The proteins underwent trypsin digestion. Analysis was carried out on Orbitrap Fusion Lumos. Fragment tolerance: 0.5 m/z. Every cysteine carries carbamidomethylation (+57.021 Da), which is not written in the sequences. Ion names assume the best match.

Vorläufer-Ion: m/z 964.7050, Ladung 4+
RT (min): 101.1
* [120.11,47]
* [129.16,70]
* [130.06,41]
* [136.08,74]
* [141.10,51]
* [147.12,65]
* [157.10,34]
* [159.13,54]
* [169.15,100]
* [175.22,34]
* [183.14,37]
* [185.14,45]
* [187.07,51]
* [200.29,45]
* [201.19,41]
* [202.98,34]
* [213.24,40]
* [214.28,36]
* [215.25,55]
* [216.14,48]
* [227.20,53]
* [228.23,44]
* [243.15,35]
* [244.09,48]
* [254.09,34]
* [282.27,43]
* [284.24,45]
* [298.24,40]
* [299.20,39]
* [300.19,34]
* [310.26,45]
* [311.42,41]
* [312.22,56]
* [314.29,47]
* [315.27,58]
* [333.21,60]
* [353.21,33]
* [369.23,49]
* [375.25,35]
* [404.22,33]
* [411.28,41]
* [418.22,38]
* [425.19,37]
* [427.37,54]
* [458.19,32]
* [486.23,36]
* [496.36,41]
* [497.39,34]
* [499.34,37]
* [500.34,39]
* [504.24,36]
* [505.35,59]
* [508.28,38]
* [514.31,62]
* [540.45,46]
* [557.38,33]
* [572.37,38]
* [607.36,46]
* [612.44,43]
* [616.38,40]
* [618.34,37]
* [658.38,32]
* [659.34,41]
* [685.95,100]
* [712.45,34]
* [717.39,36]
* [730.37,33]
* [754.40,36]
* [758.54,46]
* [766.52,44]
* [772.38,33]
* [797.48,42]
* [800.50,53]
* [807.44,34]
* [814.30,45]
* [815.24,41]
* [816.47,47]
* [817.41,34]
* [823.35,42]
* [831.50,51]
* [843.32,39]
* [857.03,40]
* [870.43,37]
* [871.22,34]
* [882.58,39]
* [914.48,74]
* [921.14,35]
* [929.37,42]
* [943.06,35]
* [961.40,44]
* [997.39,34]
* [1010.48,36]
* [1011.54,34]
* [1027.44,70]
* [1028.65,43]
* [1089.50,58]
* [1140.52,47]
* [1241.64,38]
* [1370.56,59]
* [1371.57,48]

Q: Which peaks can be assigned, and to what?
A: Imm-Y 136.08, b9 914.48, a2 or y1-H2O 129.16, b10 1027.44, y1 147.12, y2 333.21, y11 1370.56, y8 1089.50, Imm-W 159.13, b8 800.50, y6 831.50, y11 13C 1371.57, a3 244.09, b11 1140.52, y3 496.36, y4 659.34, b12 1241.64, b2 157.10, b6 658.38

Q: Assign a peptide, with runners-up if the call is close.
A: GVDDRDAANLLTNCEIVVDSSQLPALEEGDYYWK
Match probability: 0.99
Lower-ranked matches: none